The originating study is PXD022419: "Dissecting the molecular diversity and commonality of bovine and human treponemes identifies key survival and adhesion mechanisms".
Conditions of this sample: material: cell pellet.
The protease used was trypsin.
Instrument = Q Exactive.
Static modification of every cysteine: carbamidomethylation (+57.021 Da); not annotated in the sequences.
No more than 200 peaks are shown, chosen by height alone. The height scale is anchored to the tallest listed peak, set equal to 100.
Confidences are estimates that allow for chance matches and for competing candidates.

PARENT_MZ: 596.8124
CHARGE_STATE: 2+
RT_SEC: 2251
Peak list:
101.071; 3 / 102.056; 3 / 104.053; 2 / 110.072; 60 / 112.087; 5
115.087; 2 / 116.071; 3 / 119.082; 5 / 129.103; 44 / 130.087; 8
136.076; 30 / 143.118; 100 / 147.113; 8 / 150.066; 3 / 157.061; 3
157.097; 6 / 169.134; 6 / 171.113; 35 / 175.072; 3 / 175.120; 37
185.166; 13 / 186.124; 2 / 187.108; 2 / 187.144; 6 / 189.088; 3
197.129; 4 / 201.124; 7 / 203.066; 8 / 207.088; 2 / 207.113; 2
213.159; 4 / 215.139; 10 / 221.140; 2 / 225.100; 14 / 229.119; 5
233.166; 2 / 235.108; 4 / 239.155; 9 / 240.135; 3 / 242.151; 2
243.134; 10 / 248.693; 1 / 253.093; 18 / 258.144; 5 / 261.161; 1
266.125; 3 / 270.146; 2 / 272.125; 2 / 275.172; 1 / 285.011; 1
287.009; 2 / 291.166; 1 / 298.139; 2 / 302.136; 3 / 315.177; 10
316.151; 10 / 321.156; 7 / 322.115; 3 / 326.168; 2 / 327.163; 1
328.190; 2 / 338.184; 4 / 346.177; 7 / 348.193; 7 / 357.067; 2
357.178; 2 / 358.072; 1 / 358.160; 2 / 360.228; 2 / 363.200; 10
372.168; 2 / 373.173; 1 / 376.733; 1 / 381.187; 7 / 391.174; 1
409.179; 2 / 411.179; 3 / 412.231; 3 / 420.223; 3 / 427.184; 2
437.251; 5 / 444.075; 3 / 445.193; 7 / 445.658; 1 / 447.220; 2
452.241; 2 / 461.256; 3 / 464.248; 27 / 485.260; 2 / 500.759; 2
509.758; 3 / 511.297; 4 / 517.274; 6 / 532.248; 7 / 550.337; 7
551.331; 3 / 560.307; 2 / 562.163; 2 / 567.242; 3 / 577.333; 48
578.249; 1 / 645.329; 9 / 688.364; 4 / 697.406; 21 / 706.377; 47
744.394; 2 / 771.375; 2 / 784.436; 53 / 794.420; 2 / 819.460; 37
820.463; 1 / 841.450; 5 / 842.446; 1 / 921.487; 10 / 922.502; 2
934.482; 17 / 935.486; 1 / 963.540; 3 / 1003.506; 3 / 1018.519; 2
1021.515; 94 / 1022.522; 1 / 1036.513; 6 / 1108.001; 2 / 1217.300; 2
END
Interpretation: GVDHSFIVYR, 98%
Modified residues: none | Elemental formula: C55H81N15O15 | Share of listed intensity explained: 31% | Bonds covered: 8 of 9 | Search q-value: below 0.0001 | Protein match: 4Fe-4S ferredoxin-type domain-containing protein (HMPREF9195_02062, A0AA87TFS3) | Location: 689-698 | Neutral mass: 1191.610 Da | Order not shown by the fragments: G1-V2
Peak assignments: 175.120: y1, 338.184: y2, 437.251: y3, 550.337: y4, 697.406: y5, 784.436: y6, 921.487: y7, 461.256: y7^2, 1036.513: y8, 157.097: b2, 272.125: b3, 409.179: b4, 1018.519: b9, 509.758: b9^2, 321.156: y2-NH3, 420.223: y3-NH3, 452.241: y7-H2O^2, 391.174: b4-H2O, 500.759: b9-H2O^2, 129.103: a2, 381.187: a4, 348.193: int SFI, 360.228: int FIV, 372.168: int HSF, 110.072: immonium H, 112.087: immonium R-NH3, 136.076: immonium Y
Another precursor seems to contribute: AVSDLEITSTR/2 at m/z 596.32, with 171.113: b2, 258.144: b3, 363.200: y3, 373.173: b4, 464.248: y4, 577.333: y5, 706.377: y6, 819.460: y7, 934.482: y8, 1021.515: y9